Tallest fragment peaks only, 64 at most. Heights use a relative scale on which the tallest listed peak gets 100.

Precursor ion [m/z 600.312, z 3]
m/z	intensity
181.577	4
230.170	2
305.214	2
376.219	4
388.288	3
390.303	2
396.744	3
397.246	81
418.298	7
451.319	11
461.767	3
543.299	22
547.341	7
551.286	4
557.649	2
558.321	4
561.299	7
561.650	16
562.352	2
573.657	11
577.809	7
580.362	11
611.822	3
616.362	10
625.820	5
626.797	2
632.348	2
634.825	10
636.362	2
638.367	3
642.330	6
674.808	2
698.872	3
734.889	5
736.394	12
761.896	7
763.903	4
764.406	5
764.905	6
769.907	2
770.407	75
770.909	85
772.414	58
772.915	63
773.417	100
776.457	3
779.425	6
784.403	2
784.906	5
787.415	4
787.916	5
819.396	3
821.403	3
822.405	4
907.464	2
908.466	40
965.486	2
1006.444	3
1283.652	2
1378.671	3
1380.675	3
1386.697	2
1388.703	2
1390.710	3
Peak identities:
y1: 451.319
y2: 580.362
y4^2: 397.246
y5^2: 461.767
y6^2: 543.299
y7^2: 626.797
b1: 418.298
b2: 547.341
b5: 1006.444
b8^2: 674.808
y2-H2O: 562.352
y4-NH3: 776.457
y7-H3PO4^2: 577.809
y8-H3PO4: 1283.652
y8-H3PO4^2: 642.330
b3-H3PO4: 616.362
b4-H3PO4: 779.425
b5-H3PO4: 908.466
b6-H3PO4: 965.486
b7-H3PO4^2: 561.299
b8-H3PO4^2: 625.820
a1: 390.303
intact tag: 305.214
Proposed sequence: [+304.2071]-IES[+79.9663]YEGREK[+304.2071] 99%
PTMs: a TMTpro tag on the N-terminus, phosphorylation on S3 and a TMTpro tag on K9; Calculated monoisotopic mass: 1797.9159 Da; Matched intensity: 31%; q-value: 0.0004; Source protein: STARD3 N-terminal-like protein (Stard3nl, Q9DCI3); Residues: 37-45; Measured neutral mass: 1797.914 Da

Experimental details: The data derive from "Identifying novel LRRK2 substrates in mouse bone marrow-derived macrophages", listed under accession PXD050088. This one is from Mus musculus. Recorded for this sample: material: bone marrow-derived macrophages. Proteolytic enzyme: trypsin. Instrument: Orbitrap Eclipse; fragmentation: CID.